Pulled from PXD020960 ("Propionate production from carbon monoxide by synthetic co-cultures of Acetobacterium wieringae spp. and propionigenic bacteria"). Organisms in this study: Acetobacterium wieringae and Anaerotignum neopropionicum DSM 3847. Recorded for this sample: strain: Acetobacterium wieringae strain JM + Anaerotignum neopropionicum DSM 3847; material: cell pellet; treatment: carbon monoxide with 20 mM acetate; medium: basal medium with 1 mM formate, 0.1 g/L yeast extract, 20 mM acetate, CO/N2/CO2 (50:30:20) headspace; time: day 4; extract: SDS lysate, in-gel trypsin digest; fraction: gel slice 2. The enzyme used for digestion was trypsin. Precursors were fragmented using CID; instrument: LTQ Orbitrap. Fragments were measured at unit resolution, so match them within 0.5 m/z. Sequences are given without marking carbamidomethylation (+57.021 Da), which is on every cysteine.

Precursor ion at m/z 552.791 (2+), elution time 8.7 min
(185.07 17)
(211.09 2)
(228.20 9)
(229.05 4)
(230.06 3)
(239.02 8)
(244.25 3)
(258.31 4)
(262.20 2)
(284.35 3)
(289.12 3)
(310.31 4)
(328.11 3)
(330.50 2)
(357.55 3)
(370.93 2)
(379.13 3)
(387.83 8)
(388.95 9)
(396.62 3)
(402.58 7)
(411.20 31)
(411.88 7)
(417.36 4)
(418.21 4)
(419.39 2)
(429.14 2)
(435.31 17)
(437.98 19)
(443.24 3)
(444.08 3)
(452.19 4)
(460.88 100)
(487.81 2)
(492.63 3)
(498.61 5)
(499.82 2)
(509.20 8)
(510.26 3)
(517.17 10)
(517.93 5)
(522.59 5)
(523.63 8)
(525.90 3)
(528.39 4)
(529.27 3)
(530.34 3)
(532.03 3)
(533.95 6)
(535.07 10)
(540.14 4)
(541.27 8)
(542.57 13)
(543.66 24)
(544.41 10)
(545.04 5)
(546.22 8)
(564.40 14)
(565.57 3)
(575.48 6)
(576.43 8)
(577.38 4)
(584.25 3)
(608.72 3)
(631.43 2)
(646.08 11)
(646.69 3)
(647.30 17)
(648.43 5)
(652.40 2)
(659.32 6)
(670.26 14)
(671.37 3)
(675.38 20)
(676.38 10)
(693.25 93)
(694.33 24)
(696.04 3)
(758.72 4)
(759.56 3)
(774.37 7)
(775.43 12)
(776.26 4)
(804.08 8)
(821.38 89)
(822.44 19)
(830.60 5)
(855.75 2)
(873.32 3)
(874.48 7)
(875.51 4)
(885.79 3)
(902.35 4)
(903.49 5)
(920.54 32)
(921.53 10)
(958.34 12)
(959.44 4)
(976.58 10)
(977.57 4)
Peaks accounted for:
460.88 → y7^2
693.25 → y5
821.38 → y6
920.54 → y7
411.20 → y6^2
543.66 → parent-H2O^2
694.33 → y5 iso1
822.44 → y6 iso1
185.07 → b2
435.31 → y3
564.40 → y4
670.26 → b6
958.34 → b8
517.17 → y8^2
921.53 → y7 iso1
541.27 → b5
546.22 → y4-H2O
959.44 → b8 iso1
671.37 → b6 iso1
565.57 → y4 iso1
652.40 → b6-H2O
Ranked matches: {"ALVKEECQK": "very strong"}
Modifications: only the fixed ones
Formula: C46H81N13O16S
Calculated monoisotopic mass: 1103.5645 Da
Backbone bonds with an ion: 7 of 8
Neutral mass: 1103.567 Da
Termini: one end was not made by the enzyme
Order not shown by the fragments: C7-Q8